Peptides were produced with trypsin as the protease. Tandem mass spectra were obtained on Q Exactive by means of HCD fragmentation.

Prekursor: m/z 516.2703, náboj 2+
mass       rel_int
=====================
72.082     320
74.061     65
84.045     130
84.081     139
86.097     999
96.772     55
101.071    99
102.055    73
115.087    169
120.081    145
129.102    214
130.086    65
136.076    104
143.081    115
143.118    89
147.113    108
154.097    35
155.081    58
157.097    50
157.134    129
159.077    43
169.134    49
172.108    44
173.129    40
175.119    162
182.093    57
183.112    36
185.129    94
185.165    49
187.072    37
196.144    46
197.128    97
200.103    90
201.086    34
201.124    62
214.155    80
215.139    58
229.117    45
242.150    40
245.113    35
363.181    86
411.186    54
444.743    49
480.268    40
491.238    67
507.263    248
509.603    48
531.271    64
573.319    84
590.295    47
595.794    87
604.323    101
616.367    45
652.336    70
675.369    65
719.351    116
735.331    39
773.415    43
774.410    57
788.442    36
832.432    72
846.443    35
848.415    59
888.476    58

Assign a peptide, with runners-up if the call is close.
QALDLQGMR
Conf.: very high

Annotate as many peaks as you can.
imm(L/I) at 86.097, precursor-H2O++ at 507.263, y1 at 175.119, imm(Q-NH3) at 84.045, y6 at 719.351, y5 at 604.323, a1 at 101.071, b2 at 200.103, y3 at 363.181, y7 at 832.432, b6-NH3 at 652.336, y4 at 491.238, b2-H2O at 182.093, b4-NH3 at 411.186, a2 at 172.108